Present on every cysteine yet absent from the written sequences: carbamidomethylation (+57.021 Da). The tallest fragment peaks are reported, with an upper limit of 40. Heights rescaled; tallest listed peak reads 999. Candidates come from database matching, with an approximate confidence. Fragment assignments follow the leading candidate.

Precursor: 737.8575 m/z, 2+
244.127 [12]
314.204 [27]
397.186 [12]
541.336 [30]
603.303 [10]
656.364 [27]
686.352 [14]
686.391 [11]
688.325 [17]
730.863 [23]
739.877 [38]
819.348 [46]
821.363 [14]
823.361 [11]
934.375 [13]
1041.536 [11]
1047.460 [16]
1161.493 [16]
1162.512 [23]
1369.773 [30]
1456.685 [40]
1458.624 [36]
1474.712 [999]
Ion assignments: 819.348: y7; 934.375: y8; 1047.460: y9; 1161.493: y10; 688.325: y11++; 314.204: b2; 541.336: b4; 656.364: b5; 1474.712: parent
Candidate sequences:
* VK[hydroxyisobutyryl]NLDDGIDDER, probability 0.40

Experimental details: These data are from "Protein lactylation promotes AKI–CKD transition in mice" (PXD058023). The sample was taken from Mus musculus. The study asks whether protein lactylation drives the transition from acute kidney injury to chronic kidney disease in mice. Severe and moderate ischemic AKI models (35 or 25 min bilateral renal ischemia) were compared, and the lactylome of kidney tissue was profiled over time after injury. The sample: material: kidney. Protein cleavage by trypsin. Measurements were performed with timsTOF Pro as the instrument. Multiply charged fragments may be listed at their singly charged m/z, since the data were charge-deconvoluted.